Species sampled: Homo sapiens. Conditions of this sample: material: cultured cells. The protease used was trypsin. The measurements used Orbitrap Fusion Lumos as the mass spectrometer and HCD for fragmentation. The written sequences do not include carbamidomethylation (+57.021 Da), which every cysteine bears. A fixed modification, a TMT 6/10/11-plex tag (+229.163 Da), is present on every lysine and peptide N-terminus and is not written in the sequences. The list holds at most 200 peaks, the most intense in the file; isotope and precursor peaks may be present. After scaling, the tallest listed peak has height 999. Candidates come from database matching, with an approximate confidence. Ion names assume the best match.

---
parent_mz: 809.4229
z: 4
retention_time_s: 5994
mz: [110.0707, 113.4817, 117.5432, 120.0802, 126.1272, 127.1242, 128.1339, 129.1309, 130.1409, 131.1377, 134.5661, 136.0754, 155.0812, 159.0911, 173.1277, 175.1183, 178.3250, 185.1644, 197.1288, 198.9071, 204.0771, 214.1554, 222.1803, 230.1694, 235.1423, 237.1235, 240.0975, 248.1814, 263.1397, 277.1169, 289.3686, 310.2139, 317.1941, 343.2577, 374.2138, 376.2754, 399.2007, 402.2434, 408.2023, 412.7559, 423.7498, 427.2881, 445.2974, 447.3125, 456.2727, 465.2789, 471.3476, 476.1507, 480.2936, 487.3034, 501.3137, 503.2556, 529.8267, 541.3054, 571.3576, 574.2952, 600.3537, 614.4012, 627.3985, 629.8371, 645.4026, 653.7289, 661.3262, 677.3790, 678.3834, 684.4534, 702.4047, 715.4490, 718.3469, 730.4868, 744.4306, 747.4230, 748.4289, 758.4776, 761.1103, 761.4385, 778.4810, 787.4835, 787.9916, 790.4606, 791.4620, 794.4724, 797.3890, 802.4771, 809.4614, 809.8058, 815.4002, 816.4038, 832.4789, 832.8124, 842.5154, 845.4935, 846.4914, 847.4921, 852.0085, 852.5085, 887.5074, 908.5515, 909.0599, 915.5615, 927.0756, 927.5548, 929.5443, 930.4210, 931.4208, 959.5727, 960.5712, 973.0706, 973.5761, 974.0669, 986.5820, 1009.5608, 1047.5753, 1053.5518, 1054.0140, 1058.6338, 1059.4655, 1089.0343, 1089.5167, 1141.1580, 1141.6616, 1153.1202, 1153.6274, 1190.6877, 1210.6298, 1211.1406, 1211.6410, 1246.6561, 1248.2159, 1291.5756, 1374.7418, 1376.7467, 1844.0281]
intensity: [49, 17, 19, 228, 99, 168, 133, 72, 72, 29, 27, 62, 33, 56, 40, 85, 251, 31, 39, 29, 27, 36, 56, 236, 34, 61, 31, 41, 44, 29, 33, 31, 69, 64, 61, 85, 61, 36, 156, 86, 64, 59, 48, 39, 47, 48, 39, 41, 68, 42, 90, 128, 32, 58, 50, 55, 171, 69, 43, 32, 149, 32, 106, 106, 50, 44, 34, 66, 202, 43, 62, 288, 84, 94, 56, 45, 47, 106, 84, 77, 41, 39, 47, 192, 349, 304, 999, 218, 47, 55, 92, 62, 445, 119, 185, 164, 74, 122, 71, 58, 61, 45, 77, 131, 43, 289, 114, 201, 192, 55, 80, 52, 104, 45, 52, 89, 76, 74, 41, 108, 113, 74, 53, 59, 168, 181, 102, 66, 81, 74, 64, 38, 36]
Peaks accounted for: Imm-F 120.0802, tag reporter 126.1272, tag reporter 127.1242, tag reporter 128.1339, tag reporter 129.1309, tag reporter 130.1409, tag reporter 131.1377, int PG 155.0812, y1 175.1183, whole tag 230.1694, int EF 277.1169, y3 317.1941, b1 343.2577, y9-H2O 2+ 399.2007, y9 2+ 408.2023, int SK-H2O 427.2881, int SK 445.2974, int KE 487.3034, y5 503.2556, y6 574.2952, b3 600.3537, y7 661.3262, y8 718.3469, b4 747.4230, b4 iso1 748.4289, b10-H2O 2+ 778.4810, b10 2+ 787.4835, b10 2+ iso1 787.9916, y9-H2O 797.3890, y9 815.4002, y9 iso1 816.4038, b5 846.4914, b5 iso1 847.4921, b11 2+ 852.0085, b11 2+ iso1 852.5085, b12 2+ 908.5515, b12 2+ iso1 909.0599, y10 930.4210, y10 iso1 931.4208, b6 959.5727, b6 iso1 960.5712, b13 2+ 973.0706, b13 2+ iso1 973.5761, b7 1058.6338, y11 1059.4655, b16 2+ 1153.1202, b16 2+ iso1 1153.6274, b17 2+ 1210.6298, b17 2+ iso1 1211.1406, b17 2+ iso2 1211.6410
Best match: LQEFVLVASKELECAEDPGSAGEAAR, 99%
Chemical formula: C134[13C]8H230N34[15N]2O47S | Bond coverage: 19 of 25 | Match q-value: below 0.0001 | Protein match: Ubiquitin carboxyl-terminal hydrolase 19 (USP19, O94966) | Protein positions: 1029-1054 | Residues the ladder does not order: Q2-E3, A8-K10, C14-A15, G22-E23